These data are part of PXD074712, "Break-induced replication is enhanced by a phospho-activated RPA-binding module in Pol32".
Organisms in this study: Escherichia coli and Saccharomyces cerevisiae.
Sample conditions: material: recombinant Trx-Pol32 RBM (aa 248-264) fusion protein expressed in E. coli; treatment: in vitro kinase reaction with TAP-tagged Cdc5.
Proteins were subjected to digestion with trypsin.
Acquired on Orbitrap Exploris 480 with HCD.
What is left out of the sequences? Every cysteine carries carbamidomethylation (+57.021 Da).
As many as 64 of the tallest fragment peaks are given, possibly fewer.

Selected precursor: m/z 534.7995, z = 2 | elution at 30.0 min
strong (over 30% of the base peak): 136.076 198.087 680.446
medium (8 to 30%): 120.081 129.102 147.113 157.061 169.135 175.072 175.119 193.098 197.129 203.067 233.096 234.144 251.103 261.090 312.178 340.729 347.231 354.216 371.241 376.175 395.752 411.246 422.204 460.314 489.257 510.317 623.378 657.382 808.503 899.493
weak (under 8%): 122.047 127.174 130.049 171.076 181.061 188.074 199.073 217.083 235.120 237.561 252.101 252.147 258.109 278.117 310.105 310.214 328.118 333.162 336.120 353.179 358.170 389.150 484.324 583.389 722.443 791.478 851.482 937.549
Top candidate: MEQPVIPVR - 0.99
Modified residues: none
Precursor mass error: +4.4 ppm
Matched intensity: 31%
Bonds covered: 7 of 8
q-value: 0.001
Protein match: Type IV methyl-directed restriction enzyme EcoKMcrBC (mcrC, P15006)
Stretches of unproven order: P7-V8
Explained peaks:
mz,ion
175.119,y1
371.241,y3
484.324,y4
583.389,y5
680.446,y6
340.729,y6 2+
808.503,y7
937.549,y8
261.090,b2
389.150,b3
354.216,y3-NH3
791.478,y7-NH3
233.096,a2
310.214,internal-PVI